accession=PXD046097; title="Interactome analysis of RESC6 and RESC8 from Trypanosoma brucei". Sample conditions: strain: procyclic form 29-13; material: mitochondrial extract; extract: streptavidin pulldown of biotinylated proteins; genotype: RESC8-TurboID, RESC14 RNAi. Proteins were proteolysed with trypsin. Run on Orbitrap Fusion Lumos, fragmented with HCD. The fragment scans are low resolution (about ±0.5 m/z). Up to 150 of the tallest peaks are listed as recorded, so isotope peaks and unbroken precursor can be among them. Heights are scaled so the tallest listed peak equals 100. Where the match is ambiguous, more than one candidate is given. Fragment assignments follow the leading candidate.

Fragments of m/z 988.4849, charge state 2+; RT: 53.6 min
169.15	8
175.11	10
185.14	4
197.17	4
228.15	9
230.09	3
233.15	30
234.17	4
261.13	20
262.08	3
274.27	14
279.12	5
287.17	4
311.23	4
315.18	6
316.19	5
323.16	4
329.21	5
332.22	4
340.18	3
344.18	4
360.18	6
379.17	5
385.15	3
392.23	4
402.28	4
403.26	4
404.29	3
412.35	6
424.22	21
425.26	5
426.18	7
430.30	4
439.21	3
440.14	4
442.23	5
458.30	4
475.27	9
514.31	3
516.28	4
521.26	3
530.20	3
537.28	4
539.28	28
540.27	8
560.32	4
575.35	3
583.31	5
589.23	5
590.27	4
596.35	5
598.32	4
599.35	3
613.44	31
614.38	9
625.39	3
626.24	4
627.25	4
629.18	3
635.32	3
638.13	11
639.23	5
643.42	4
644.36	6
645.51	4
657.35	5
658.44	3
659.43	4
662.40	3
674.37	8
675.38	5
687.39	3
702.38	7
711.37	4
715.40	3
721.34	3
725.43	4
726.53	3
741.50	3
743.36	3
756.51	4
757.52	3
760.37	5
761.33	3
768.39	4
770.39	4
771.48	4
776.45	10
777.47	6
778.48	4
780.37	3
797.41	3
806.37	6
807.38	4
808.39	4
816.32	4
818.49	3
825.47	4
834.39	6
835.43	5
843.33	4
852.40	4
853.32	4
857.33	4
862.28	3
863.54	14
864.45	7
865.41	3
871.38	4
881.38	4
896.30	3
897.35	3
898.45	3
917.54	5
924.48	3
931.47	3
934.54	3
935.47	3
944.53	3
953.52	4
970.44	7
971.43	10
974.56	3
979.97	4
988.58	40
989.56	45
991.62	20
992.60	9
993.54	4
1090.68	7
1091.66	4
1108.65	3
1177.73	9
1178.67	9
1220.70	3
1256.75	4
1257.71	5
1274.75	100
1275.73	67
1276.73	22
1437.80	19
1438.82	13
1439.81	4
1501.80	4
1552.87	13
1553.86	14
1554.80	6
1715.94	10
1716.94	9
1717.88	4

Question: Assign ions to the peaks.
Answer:
175.11: y1
274.27: y2
403.26: y3
613.44: y5
776.45: y6
863.54: y7
991.62: y8
1090.68: y9
1177.73: y10
1274.75: y11
638.13: y11++
1437.80: y12
1552.87: y13
1715.94: y14
261.13: b2
424.22: b3
539.28: b4
702.38: b5
974.56: y8-NH3
1256.75: y11-H2O
1257.71: y11-NH3
521.26: b4-H2O
233.15: a2
674.37: a5
771.48: a6
425.26: b3 isotope
540.27: b4 isotope
614.38: y5 isotope
777.47: y6 isotope
864.45: y7 isotope
992.60: y8 isotope
1091.66: y9 isotope
1275.73: y11 isotope
1438.82: y12 isotope
1553.86: y13 isotope
1716.94: y14 isotope

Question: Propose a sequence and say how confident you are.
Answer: M[Oxidation]LYDYPSVQSYPIEVR
Assignment confidence: firm

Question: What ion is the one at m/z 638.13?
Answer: You are looking at y11++ at m/z 638.13, which corresponds to the last 11 residues (PSVQSYPIEVR), charge 2+.

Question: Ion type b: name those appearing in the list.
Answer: b2, b3, b4 and b5.